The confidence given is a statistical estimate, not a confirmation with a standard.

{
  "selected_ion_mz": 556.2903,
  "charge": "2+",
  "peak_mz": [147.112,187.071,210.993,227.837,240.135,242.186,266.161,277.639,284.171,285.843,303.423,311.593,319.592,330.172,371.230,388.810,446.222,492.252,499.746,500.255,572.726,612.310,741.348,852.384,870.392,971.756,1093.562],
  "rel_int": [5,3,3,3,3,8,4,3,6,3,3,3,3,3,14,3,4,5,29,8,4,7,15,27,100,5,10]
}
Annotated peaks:
147.11  y1
242.19  b2
266.16  y2-18
277.64  b5-17^2
284.17  y2
371.23  b3
499.75  y8^2
612.31  y5
741.35  y6
852.38  y7-18
870.39  y7
Candidate sequences:
1) LKEEAEQHK, high
Modifications: none
Chemical formula: C47H78N14O17
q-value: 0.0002
Protein: NF-kappa-B essential modulator (IKBKG, Q9Y6K9)
Residues: 284-292
Order taken from the database: A5-Q7

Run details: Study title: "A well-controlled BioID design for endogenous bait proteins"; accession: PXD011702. This one is from Homo sapiens. The sample: strain: HCT116; material: cells; treatment: doxorubicin and biotin; dose: doxorubicin 1 µM; biotin 50 µM; time: 24 h; medium: McCoy's 5A with dialyzed FBS; extract: streptavidin enrichment of biotinylated proteins. Digested with trypsin. The mass spectrometer was Q Exactive. Charge deconvolution was applied to those fragments whose charge was readable.